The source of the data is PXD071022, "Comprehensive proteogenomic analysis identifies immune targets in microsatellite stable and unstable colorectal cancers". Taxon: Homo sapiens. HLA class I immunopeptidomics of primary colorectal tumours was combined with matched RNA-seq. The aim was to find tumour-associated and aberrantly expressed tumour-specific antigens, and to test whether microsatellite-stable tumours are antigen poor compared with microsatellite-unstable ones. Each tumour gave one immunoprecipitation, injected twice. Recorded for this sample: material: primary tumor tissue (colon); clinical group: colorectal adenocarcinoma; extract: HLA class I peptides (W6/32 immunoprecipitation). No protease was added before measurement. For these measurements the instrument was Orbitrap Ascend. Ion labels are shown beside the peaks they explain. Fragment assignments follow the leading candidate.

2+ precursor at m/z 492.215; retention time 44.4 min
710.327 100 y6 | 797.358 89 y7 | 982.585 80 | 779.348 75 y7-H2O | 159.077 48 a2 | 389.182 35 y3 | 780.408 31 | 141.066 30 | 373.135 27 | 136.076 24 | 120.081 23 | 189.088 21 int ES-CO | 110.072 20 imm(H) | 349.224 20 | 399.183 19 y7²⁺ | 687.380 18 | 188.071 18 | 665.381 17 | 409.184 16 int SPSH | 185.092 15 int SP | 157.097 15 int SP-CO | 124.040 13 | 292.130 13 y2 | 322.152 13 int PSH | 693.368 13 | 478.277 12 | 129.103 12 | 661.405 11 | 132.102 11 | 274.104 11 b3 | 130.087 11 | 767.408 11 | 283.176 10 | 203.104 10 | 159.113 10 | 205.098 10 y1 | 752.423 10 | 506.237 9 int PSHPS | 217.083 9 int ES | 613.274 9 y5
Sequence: GESPSHPSW
Assignment confidence: 99%
Modified residues: none; Elemental formula: C43H58N12O15; Monoisotopic mass: 982.4145 Da; Share of listed intensity explained: 55%; Cleavages seen: 6 of 8; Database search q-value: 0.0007; Protein match: Uncharacterized protein KIAA0513 (KIAA0513, O60268); Residues: 58-66; Protein's organism: Homo sapiens; Precursor neutral mass: 982.415 Da